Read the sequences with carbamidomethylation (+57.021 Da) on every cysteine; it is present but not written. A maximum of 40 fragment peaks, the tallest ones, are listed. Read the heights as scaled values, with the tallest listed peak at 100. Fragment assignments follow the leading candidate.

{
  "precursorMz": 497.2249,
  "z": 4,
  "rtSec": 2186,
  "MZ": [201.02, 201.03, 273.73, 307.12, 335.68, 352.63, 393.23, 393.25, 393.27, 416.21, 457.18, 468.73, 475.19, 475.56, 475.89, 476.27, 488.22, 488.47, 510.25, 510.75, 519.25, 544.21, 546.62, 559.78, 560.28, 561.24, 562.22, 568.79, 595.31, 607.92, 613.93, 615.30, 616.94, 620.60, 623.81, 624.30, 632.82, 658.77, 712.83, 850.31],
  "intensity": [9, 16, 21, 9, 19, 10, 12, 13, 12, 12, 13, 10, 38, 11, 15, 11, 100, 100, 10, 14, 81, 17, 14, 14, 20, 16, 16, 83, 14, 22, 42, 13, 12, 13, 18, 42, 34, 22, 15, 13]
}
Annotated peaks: [(476.27, "y4"), (335.68, "y6^2 +GH"), (468.73, "y8^2 +HE"), (519.25, "y9^2 +T"), (568.79, "y10^2 +V"), (632.82, "y11^2 +Q"), (712.83, "y12^2 +C"), (475.56, "y12^3"), (616.94, "y16^3"), (475.19, "b4"), (562.22, "b5 +S"), (850.31, "b7 +CQ"), (658.77, "b11^2"), (613.93, "b16^3"), (595.31, "y5-H2O"), (510.25, "y9-H2O^2"), (559.78, "y10-H2O^2"), (623.81, "y11-H2O^2"), (624.30, "y11-NH3^2"), (457.18, "b4-H2O"), (544.21, "b5-H2O"), (352.63, "b6-H2O^2"), (475.89, "y12^3 M+1")]
Sequences that fit:
1. HSSYSCQVTHEGHTVEK, probability 99%
Modified residues: only the fixed ones
Chemical formula: C82H124N26O30S
Calculated monoisotopic mass: 1984.8697 Da
Explained intensity: 57%
Backbone bonds with an ion: 10 of 16
Observed mass: 1984.870 Da

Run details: Sample origin: Mus musculus. Sample details: genotype: humanized sickle cell disease (Townes); material: urinary exosomes. The enzyme used for digestion was trypsin. The instrument was LTQ Orbitrap, and the fragmentation method was CID.